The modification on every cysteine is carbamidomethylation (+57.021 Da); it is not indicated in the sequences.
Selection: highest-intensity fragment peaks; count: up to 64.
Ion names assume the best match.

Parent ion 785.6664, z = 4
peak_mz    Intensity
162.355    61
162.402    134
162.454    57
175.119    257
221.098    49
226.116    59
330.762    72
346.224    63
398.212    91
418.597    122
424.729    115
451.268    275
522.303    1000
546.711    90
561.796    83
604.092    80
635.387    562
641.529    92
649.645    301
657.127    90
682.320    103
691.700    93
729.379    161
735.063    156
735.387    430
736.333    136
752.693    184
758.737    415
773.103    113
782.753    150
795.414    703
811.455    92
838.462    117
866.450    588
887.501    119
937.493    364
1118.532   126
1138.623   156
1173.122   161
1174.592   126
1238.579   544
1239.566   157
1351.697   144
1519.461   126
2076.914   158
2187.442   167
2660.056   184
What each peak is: y1 = 175.119; y6++ = 398.212; y3 = 451.268; y4 = 522.303; y5 = 635.387; b20+++ = 735.063; b21+++ = 758.737; y6 = 795.414; b15++ = 838.462; y7 = 866.450; y8 = 937.493; b22++ = 1173.122; y11 = 1238.579
Proposed peptide: NSKPVHTTILNPHVHLIGEDAACIAYIR
Confidence in the match: strong, 90%
Mods: only the fixed ones
Molecular formula: C139H223N41O40S
Monoisotopic mass: 3138.6397 Da
Mass error: -1.0 ppm

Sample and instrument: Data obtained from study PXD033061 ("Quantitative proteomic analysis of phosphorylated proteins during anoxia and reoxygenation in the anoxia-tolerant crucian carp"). The sample material stems from Carassius carassius. Sample details: material: brain; extract: phosphopeptides (TiO2 enrichment). The protein sample was treated with trypsin for digestion. What were the spectra measured on? Q Exactive.